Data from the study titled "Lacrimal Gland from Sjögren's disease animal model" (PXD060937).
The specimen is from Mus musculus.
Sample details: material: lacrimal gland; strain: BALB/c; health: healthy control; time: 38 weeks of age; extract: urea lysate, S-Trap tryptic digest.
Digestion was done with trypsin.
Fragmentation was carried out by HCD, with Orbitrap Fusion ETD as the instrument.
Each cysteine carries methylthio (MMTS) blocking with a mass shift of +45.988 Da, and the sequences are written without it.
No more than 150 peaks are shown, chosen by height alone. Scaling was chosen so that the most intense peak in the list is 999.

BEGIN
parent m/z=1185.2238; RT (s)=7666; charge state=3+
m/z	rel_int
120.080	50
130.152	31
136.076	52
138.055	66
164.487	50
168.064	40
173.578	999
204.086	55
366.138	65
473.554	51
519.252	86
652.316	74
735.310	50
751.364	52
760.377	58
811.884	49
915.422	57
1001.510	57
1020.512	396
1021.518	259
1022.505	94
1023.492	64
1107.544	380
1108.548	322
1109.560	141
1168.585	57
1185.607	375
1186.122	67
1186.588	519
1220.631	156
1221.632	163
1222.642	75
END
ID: TQNYM[Oxidation]QELMENAVFTFEQLLSPYLQGEASR - 0.30; or TQNYMQELM[Oxidation]ENAVFTFEQLLSPYLQGEASR - 0.25
Fragment assignments (best match):
519.252	y5
1020.512	y9
1107.544	y10
1220.631	y11
120.080	Imm-F
136.076	Imm-Y
1021.518	y9 isotope
1108.548	y10 isotope
1109.560	y10 2nd isotope
1221.632	y11 isotope
1222.642	y11 2nd isotope